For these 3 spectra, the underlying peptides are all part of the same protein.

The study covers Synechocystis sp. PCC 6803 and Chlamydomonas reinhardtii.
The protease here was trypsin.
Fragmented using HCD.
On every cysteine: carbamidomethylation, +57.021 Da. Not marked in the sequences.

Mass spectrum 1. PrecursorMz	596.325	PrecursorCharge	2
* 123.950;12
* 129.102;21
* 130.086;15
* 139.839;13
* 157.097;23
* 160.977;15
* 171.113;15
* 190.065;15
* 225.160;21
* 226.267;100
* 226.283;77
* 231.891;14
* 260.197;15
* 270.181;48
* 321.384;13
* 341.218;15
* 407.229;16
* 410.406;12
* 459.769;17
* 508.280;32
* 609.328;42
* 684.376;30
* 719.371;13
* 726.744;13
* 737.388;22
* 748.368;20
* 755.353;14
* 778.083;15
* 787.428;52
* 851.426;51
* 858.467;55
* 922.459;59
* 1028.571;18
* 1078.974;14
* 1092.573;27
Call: VGLANQTTM(ox)LK (confidence 0.99)
Peak labels:
y8 922.46
y8-CH4SO 858.47
y7-CH4SO 787.43
y7 851.43
b3 270.18
y5 609.33
y4 508.28
y10 1092.57
b2 157.10
y6 737.39
a2 129.10
y10-CH4SO 1028.57
y3 407.23
b4 341.22
internal-GL 171.11
y2 260.20
y1-NH3 130.09
y6-H2O 719.37

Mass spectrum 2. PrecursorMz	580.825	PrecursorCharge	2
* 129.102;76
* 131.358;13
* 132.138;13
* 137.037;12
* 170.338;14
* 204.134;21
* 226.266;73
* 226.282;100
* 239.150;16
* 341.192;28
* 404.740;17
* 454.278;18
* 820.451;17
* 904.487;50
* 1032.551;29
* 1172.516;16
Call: KQYTSVIHGK (confidence 0.99)
Peak labels:
y1-H2O 129.10
y8 904.49
y9 1032.55
y3 341.19
y2 204.13
y4 454.28
b7 820.45
b2-H2O 239.15

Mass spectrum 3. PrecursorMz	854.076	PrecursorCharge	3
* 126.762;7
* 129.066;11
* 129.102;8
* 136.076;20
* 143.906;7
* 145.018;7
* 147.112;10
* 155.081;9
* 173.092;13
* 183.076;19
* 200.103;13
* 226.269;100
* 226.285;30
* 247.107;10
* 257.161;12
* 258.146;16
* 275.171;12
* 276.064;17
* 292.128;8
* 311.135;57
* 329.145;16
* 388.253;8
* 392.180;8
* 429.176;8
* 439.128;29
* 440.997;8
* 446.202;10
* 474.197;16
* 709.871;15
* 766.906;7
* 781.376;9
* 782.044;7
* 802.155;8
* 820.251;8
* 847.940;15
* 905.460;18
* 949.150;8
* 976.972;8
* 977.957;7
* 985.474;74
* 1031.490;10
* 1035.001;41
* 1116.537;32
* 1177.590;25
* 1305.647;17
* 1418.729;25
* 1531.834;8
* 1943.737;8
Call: EAQYVCDYILQGGNREEFLQK (confidence 0.99)
Peak labels:
y16++ 985.47
b3-H2O 311.14
y17++ 1035.00
y18++ 1116.54
internal-CDY 439.13
y12 1418.73
y10 1177.59
Y immonium 136.08
b2-H2O 183.08
y15++ 905.46
y11 1305.65
internal-CD 276.06
b3 329.15
b4-H2O 474.20
y2-NH3 258.15
y12++ 709.87
y14++ 847.94
a2 173.09
internal-AQ 200.10
y2 275.17
y2-H2O 257.16
y1 147.11
y13 1531.83
y16-NH3++ 976.97
internal-DYI 392.18
y1-H2O 129.10
y3 388.25
internal-QY 292.13

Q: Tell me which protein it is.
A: 4-hydroxy-3-methylbut-2-enyl diphosphate reductase (CHLRE_08g372950v5, A8JEV9, Chlamydomonas reinhardtii).

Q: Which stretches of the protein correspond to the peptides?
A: KQYTSVIHGK (217-226), EAQYVCDYILQGGNREEFLQK (250-270), VGLANQTTMLK (288-298).

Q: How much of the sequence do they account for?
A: They account for 42 of the protein's 465 residues (9%).